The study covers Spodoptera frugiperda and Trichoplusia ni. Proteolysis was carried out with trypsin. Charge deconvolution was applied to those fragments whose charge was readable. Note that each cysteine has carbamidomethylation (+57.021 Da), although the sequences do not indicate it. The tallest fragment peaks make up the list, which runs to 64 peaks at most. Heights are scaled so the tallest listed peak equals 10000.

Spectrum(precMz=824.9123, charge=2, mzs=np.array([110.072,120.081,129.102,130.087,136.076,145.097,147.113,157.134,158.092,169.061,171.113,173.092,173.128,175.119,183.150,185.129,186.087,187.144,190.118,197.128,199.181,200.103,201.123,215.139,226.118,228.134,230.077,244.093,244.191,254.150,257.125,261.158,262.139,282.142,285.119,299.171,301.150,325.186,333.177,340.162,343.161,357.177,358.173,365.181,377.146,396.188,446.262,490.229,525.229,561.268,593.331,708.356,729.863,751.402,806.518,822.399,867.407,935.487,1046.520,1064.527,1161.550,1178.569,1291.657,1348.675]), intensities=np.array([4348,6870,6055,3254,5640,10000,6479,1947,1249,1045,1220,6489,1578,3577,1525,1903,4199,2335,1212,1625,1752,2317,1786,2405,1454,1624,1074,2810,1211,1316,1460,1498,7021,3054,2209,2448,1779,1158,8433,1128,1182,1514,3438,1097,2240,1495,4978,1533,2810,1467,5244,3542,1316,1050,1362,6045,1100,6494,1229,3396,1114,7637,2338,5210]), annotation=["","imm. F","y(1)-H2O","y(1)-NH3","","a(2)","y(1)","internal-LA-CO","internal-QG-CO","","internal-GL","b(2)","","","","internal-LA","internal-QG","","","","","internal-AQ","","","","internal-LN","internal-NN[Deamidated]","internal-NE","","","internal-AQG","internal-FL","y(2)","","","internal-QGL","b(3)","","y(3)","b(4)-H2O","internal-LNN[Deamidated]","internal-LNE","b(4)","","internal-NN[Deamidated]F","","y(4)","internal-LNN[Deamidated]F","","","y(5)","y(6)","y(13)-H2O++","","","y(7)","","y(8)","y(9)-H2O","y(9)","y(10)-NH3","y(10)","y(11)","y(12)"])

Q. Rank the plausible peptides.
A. TAQGLNELNN[Deamidated]FLADK (confident, 98%)

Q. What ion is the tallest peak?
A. At m/z 145.097 the ion is a(2), which denotes the first 2 residues (TA), charge 1+, minus CO.

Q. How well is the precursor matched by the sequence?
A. The deviation from the calculated m/z of 824.9125 is -0.2 ppm.

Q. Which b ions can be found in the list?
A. b2, b3 and b4.